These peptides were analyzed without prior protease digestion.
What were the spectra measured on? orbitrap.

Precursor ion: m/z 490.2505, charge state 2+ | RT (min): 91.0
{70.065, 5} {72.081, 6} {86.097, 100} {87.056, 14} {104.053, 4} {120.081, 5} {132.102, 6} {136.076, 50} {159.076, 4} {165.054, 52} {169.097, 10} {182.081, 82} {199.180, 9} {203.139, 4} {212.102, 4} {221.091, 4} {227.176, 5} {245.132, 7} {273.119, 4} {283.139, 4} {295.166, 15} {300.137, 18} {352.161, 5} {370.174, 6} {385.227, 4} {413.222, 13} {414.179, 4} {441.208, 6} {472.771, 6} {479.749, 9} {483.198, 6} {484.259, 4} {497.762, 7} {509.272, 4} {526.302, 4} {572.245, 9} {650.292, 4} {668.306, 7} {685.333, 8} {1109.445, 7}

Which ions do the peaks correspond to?
182.08 is y1 +Y, 295.17 is y2 +L, 159.08 is b2 +AS, 273.12 is b3 +N, 370.17 is b4 +P, 441.21 is b5 +A, 572.25 is b6 +M, 685.33 is b7 +L, 352.16 is b4-H2O, 668.31 is b7-NH3, 169.10 is PA internal, 199.18 is LL-CO internal, 212.10 is NP internal, 227.18 is LL internal, 245.13 is ML internal, 283.14 is NPA internal, 300.14 is PAM internal, 413.22 is PAML internal, 414.18 is NPAM internal, 526.30 is PAMLL internal, 70.07 is imm(P), 86.10 is imm(L/I), 87.06 is imm(N), 104.05 is imm(M), 136.08 is imm(Y)

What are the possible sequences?
1) ASNPAMLLY (99%)